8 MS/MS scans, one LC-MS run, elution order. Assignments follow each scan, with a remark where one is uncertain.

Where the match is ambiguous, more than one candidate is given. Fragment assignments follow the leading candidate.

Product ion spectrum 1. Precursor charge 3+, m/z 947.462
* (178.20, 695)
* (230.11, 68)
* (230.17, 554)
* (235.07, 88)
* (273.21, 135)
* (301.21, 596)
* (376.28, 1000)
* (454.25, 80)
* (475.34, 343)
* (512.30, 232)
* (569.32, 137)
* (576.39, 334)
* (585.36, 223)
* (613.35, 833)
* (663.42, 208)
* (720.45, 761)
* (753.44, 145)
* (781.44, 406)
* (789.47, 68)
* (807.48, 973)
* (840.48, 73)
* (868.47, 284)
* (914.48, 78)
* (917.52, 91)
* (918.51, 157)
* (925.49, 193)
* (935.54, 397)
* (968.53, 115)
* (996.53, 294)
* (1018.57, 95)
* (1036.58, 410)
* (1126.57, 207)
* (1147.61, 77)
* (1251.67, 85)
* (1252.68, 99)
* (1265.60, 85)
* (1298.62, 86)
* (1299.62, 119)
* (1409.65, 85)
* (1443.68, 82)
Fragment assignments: nothing assigned
Peptide call: unidentified

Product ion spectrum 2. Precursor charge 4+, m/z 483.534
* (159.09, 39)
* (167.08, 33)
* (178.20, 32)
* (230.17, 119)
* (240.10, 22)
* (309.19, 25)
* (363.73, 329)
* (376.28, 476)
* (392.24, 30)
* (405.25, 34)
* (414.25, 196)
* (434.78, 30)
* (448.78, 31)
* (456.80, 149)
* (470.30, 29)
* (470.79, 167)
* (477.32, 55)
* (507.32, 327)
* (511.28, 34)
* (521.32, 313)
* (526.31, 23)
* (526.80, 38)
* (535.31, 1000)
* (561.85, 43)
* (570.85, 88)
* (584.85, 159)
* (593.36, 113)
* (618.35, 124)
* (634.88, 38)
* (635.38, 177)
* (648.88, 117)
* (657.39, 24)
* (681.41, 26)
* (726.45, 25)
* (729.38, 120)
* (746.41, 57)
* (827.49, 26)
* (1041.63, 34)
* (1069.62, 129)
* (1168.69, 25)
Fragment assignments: cleaved tag = 230.17 | b4 2+ = 363.73 | y1 = 376.28 | b5-H2O 2+ = 405.25 | b5 2+ = 414.25 | b6 2+ = 470.79 | y2 = 507.32 | b7-H2O 2+ = 526.31 | b7-NH3 2+ = 526.80 | b7 2+ = 535.31 | b8 2+ = 584.85 | y3-NH3 = 618.35 | y3 = 635.38 | b9 2+ = 648.88 | b4 = 726.45 | y4-NH3 = 746.41 | b5 = 827.49 | a7 = 1041.63 | b7 = 1069.62 | b8 = 1168.69
Peptide call: RK(+229.16)PDTIEVQQMK(+229.16) (very strong, 99%)
Modified residues: a TMT 6/10/11-plex tag on K2 and a TMT 6/10/11-plex tag on K12
Molecular formula: C78[13C]8H149N21[15N]2O24S
Share of listed intensity explained: 74%
Cleavages seen: 8 of 11
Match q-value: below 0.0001

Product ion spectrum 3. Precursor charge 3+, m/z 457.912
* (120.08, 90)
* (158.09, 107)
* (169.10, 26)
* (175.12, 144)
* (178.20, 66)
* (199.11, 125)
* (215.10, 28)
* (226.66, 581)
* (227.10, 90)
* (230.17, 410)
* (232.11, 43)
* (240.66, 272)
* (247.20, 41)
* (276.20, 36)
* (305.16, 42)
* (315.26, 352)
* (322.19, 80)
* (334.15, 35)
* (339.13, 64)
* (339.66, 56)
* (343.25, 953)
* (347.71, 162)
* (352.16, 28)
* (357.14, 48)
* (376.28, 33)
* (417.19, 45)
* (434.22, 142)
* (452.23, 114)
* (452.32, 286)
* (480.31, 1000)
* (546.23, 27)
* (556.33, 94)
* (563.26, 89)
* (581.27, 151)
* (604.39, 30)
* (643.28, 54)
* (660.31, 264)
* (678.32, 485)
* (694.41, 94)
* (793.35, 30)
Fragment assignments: nothing assigned
Peptide call: unknown

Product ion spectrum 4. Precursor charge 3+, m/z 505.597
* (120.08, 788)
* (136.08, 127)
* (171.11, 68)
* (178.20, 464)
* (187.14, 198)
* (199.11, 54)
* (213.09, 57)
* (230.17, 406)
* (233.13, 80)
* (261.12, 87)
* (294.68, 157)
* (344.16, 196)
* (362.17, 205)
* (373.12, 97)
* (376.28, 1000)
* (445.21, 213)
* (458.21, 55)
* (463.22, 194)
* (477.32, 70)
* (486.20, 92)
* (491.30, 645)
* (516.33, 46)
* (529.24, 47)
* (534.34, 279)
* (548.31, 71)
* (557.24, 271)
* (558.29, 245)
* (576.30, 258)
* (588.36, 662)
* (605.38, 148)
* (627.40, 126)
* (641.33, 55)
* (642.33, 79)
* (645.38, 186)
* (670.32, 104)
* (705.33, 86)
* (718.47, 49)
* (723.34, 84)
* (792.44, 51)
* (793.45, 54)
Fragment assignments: Imm-F = 120.08 | Imm-Y = 136.08 | a2 = 171.11 | b2 = 199.11 | int. PD = 213.09 | cleaved tag = 230.17 | int. PY-CO = 233.13 | int. PY = 261.12 | y3 2+ = 294.68 | b3-H2O = 344.16 | b3 = 362.17 | y1 = 376.28 | b4-H2O = 445.21 | b4 = 463.22 | y2 = 491.30 | a5 = 548.31 | b5-H2O = 558.29 | b5 = 576.30 | y3 = 588.36 | y4 = 645.38 | b6-H2O = 705.33 | b6 = 723.34 | y5 = 792.44
Peptide call: TPYTIM(+15.99)FGPDK(+229.16) (very strong, 98%)
Modified residues: oxidation on M6 and a TMT 6/10/11-plex tag on K11
Molecular formula: C67[13C]4H108N13[15N]O20S
Share of listed intensity explained: 73%
Cleavages seen: 9 of 10
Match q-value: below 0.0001

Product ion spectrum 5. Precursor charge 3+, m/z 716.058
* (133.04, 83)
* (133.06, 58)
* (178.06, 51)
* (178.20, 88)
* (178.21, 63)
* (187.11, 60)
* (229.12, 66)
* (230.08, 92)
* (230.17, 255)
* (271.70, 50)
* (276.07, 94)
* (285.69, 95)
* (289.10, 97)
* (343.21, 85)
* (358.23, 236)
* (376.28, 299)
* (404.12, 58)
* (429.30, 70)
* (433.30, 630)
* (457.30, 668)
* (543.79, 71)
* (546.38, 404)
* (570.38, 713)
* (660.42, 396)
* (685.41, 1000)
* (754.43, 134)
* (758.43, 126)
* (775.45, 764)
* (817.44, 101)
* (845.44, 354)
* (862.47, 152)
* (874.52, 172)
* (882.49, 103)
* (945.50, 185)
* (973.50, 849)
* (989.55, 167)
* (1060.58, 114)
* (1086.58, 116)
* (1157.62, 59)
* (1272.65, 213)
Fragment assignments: Imm-C(cam) = 133.04 | int. ID = 229.12 | int. N(+0.98)N = 230.08 | cleaved tag = 230.17 | int. DC(+57.02) = 276.07 | int. C(+57.02)Q = 289.10 | b1 = 358.23 | y1 = 376.28 | int. DC(+57.02)Q = 404.12 | a2 = 429.30 | y2 = 433.30 | b2 = 457.30 | y3 = 546.38 | b3 = 570.38 | y4 = 660.42 | b4 = 685.41 | y5-NH3 = 758.43 | y5 = 775.45 | a5 = 817.44 | b5 = 845.44 | y6 = 874.52 | a6 = 945.50 | b6 = 973.50 | y7 = 989.55 | y8 = 1060.58 | b7 = 1086.58 | b8 = 1157.62 | b9 = 1272.65
Peptide call: (+229.16)-QVIDC(+57.02)QLADVN(+0.98)NLGK(+229.16) (strong, 95%); or (+229.16)-QVIDC(+57.02)QLADVNN(+0.98)LGK(+229.16) (very weak, 5%)
The peaks do not settle the modification site.
Modified residues: a TMT 6/10/11-plex tag on the N-terminus, carbamidomethylation on C5, deamidation on N11 and a TMT 6/10/11-plex tag on K15
Molecular formula: C86[13C]8H158N22[15N]2O30S
Share of listed intensity explained: 89%
Cleavages seen: 14 of 14
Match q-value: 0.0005

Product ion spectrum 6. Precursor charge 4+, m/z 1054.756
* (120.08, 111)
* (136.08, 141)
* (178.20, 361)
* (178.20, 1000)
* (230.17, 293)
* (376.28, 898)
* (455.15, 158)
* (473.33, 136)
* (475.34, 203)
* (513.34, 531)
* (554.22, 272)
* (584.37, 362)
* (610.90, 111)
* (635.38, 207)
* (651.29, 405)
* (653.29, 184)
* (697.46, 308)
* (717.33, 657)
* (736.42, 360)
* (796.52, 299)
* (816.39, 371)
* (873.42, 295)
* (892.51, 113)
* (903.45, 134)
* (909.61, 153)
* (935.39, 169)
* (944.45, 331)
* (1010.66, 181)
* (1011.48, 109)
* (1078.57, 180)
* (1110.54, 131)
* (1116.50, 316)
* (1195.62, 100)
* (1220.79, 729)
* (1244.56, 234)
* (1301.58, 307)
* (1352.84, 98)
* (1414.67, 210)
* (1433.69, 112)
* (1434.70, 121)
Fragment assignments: Imm-F = 120.08 | Imm-Y = 136.08 | cleaved tag = 230.17 | y1 = 376.28 | y2 = 513.34 | y3 = 584.37 | y9 2+ = 610.90 | y4 = 697.46 | b4 = 717.33 | y5 = 796.52 | b5 = 816.39 | b6 = 873.42 | y6 = 909.61 | b7 = 944.45 | y7 = 1010.66 | b9 = 1116.50 | y9 = 1220.79 | b10 = 1244.56 | b11 = 1301.58 | b12 = 1414.67
Peptide call: (+229.16)-NEEDVGAGDQGLMFGYATDETEEC(+57.02)M(+15.99)PLTIVLAHK(+229.16) as its M+1 isotope (weak, 60%); or (+229.16)-NEEDVGAGDQGLM(+15.99)FGYATDETEEC(+57.02)MPLTIVLAHK(+229.16) as its M+1 isotope (very weak, 30%)
The peaks do not settle the modification site.

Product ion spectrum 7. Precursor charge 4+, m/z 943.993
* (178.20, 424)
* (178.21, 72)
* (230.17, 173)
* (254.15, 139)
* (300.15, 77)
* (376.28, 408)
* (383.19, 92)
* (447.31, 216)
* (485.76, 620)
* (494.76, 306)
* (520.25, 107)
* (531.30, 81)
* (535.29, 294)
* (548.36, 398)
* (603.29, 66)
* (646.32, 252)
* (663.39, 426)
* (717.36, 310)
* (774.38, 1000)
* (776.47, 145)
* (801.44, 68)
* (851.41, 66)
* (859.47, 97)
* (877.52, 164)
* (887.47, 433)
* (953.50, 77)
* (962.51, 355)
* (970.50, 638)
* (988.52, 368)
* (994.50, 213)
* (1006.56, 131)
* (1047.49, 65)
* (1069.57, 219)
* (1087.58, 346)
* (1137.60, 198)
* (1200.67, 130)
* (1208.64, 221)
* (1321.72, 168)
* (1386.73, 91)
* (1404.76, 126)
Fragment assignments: cleaved tag = 230.17 | int. IGE = 300.15 | y1 = 376.28 | int. GLDP = 383.19 | y2 = 447.31 | int. PGLDH = 520.25 | b3 = 531.30 | y3 = 548.36 | b4 = 646.32 | y4 = 663.39 | b5 = 717.36 | b6 = 774.38 | y5 = 776.47 | a7 = 859.47 | y6 = 877.52 | b7 = 887.47 | y25 3+ = 962.51 | b8-H2O = 970.50 | b8 = 988.52 | y16 2+ = 994.50 | y7 = 1006.56 | b9-H2O = 1069.57 | b9 = 1087.58 | y8 = 1137.60 | b10 = 1200.67 | y9 = 1208.64 | y10 = 1321.72 | b12 = 1386.73 | y11-CH4SO = 1404.76
Peptide call: (+229.16)-SVDDAGITVIGELGLDPGLDHM(+15.99)LAMETIDTAK(+229.16) as its M+1 isotope (weak, 60%); or (+229.16)-SVDDAGITVIGELGLDP(+15.99)GLDHMLAMETIDTAK(+229.16) as its M+1 isotope (very weak, 35%)
The peaks do not settle the modification site.

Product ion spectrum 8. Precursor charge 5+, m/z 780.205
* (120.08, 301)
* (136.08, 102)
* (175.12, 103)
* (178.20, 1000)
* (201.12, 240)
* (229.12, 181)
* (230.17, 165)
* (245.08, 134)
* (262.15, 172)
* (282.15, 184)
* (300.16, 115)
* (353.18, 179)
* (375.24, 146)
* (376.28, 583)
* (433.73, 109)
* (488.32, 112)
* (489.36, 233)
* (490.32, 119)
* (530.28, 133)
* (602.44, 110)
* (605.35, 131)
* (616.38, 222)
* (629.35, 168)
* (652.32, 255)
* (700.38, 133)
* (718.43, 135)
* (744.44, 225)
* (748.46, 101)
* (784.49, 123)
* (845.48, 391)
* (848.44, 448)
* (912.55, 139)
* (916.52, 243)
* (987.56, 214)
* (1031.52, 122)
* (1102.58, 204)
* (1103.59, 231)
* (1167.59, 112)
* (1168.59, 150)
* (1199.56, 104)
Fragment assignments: Imm-F = 120.08 | Imm-Y = 136.08 | y1 = 175.12 | cleaved tag = 230.17 | int. EVA-H2O = 282.15 | int. EVA = 300.16 | b3 = 530.28 | b4 = 629.35 | y6 = 652.32 | b5 = 700.38 | y8 = 848.44 | b8 = 1031.52 | y11 = 1167.59 | y11 13C = 1168.59
Peptide call: (+229.16)-GENVATTEVADIVGLVDFVEEVNVYGVPVPGHEGR as its M+1 isotope (weak, 60%)

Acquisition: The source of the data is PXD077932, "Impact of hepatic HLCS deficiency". The sample comes from Mus musculus. Sample details: run type: fraction series; material: liver; genotype: Hlcs floxed; time: 24 h fasted; tmt mix: eGFP-injected control and iCre-injected Hlcs liver knockout; fraction: 13. Peptides were produced with trypsin as the protease. Mass spectrometer: Orbitrap Fusion Lumos. Fragmentation method: HCD.